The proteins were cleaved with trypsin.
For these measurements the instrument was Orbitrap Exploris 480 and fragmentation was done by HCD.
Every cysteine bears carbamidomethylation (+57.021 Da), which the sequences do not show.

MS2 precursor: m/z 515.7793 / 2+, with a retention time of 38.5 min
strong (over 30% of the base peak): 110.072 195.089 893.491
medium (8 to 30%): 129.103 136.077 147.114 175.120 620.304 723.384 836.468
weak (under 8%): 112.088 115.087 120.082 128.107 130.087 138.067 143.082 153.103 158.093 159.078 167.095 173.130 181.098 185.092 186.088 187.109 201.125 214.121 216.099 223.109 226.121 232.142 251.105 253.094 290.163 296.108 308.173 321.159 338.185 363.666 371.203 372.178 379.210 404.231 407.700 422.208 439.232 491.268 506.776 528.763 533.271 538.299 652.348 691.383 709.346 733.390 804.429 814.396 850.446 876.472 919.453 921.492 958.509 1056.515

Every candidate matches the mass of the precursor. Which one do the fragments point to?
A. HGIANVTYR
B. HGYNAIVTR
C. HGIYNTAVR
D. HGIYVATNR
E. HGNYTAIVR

Candidate A. How many b and y ions match? 11 for A, 4 for B, 6 for C, 6 for D and 4 for E.

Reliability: confident
Peak assignments:
* 110.072 = imm. H
* 893.491 = y8
* 195.089 = b2
* 136.077 = imm. Y
* 175.120 = y1
* 723.384 = y6
* 836.468 = y7
* 290.163 = b3-H2O
* 308.173 = b3
* 167.095 = a2
* 652.348 = y5
* 158.093 = y1-NH3
* 506.776 = prec-H2O(2+)
* 538.299 = y4
* 112.088 = imm. R-NH3
* 321.159 = y2-NH3
* 214.121 = internal NV
* 173.130 = internal VT-CO
* 338.185 = y2
* 422.208 = y3-NH3
* 201.125 = internal VT
* 379.210 = b4
* 439.232 = y3
* 876.472 = y8-NH3
* 186.088 = internal AN
Another precursor seems to contribute: KNTFHDAISETQR/3 at m/z 516.26, with y3 404.231, b4 491.268, y4 533.271, y5 620.304, y6 733.390, y7 804.429, y8 919.453, y9 1056.515